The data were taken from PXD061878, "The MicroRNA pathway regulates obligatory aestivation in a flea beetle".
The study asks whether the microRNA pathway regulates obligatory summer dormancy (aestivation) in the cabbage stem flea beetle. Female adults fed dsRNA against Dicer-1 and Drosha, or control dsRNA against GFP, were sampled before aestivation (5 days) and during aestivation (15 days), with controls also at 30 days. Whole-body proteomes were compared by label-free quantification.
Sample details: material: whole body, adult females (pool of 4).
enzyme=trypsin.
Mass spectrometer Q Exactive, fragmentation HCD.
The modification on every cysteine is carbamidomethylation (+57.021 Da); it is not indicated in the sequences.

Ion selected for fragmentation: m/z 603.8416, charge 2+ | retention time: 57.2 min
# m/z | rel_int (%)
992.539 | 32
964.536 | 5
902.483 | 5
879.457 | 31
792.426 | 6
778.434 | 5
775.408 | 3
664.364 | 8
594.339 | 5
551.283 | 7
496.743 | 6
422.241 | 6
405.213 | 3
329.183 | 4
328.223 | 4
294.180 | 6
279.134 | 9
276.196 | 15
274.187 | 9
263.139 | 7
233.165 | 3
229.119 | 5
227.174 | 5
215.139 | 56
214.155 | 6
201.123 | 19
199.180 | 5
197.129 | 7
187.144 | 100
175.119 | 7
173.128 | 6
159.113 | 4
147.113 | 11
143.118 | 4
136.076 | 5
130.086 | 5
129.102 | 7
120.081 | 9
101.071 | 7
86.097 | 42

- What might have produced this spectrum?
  {"TLLSQLEQFK": "confident"}

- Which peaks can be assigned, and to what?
  147.113,y_1
294.180,y_2
422.241,y_3
551.283,y_4
664.364,y_5
792.426,y_6
879.457,y_7
992.539,y_8
215.139,b_2
328.223,b_3
129.102,y_1-18
130.086,y_1-17
405.213,y_3-17
197.129,b_2-18
187.144,a_2
173.128,internal LS-28
199.180,internal LL-28
201.123,internal LS
227.174,internal LL
329.183,internal LSQ
86.097,immonium L/I
101.071,immonium Q
120.081,immonium F

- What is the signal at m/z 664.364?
  You are looking at y_5 at m/z 664.364, which corresponds to the last 5 residues (LEQFK), charge 1+.

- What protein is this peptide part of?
  Dynactin subunit 2 (PSYICH_LOCUS235, A0A9P0CDM1), residues 171 to 180.